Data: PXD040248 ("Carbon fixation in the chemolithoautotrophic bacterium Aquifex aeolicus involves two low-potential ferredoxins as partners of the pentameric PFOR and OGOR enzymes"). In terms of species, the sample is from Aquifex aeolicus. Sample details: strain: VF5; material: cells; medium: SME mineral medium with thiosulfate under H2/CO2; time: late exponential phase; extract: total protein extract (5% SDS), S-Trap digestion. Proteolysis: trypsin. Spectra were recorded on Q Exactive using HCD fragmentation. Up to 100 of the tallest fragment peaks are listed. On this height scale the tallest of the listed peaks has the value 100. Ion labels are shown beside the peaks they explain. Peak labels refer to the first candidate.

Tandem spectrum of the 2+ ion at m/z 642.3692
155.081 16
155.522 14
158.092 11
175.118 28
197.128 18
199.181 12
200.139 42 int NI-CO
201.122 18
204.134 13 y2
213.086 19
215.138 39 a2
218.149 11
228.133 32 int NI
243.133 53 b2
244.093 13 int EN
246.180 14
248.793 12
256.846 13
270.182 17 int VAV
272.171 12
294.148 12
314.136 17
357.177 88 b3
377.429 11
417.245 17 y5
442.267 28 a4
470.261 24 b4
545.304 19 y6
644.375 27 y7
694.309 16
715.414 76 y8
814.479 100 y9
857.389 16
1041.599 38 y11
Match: LENIVAVQGGVGK [almost certain]
Formula: C56H98N16O18
Theoretical neutral mass: 1282.7245 Da
Matched intensity: 70%
Backbone bonds with an ion: 8 of 12
Source protein: Xaa-pro dipeptidase (pepQ, O67493)
Species: Aquifex aeolicus
Precursor neutral mass: 1282.724 Da
Order taken from the database: L1-E2, G9-V11, G12-K13